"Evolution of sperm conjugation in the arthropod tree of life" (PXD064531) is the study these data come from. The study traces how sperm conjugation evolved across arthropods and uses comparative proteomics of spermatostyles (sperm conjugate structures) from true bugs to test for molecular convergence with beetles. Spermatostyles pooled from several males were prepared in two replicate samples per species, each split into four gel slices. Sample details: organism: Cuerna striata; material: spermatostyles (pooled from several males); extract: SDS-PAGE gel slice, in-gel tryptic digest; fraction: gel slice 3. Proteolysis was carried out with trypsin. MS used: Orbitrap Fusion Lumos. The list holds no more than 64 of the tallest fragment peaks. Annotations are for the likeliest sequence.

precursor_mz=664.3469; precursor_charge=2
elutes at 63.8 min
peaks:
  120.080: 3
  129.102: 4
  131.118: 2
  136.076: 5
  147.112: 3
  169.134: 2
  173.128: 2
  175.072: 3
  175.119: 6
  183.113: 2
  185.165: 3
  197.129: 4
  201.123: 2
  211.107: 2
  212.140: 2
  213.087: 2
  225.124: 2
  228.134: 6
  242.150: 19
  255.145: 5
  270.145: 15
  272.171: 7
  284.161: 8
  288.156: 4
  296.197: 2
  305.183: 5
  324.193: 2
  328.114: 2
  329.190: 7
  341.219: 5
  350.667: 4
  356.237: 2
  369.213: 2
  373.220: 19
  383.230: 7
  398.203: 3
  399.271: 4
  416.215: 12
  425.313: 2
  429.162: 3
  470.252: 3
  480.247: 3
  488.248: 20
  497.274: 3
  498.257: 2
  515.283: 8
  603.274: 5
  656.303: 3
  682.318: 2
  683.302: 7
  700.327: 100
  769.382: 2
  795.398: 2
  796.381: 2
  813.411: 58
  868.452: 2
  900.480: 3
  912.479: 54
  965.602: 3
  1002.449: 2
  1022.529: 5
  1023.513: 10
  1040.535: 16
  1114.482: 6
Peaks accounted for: int. SL-CO = 173.128, b2 = 175.072, y1 = 175.119, int. SL-H2O = 183.113, int. SL = 201.123, int. PD = 213.087, int. QV = 228.134, int. LQ = 242.150, y2-NH3 = 255.145, b3-H2O = 270.145, y2 = 272.171, b3 = 288.156, int. PDD = 328.114, int. LQV = 341.219, y6++ = 350.667, y3 = 373.220, b4-H2O = 398.203, b4 = 416.215, int. PDDT = 429.162, y4 = 488.248, b5-H2O = 497.274, b5-NH3 = 498.257, b5 = 515.283, y5 = 603.274, y6-H2O = 682.318, y6-NH3 = 683.302, y6 = 700.327, y7-H2O = 795.398, y7-NH3 = 796.381, y7 = 813.411, y8 = 912.479, y9-H2O = 1022.529, y9-NH3 = 1023.513, y9 = 1040.535
Interpretation: SSLQVIPDDTPR (confidence 0.99)
Elemental formula: C56H94N16O21
Calculated monoisotopic mass: 1326.6779 Da
Precursor error: +1.0 ppm
Explained intensity: 81%
Cleavages seen: 10 of 11
From protein: Citramalyl-CoA lyase, mitochondrial (g.20160, A0A1B6FG75)
Position in protein: 29-40
Neutral mass: 1326.679 Da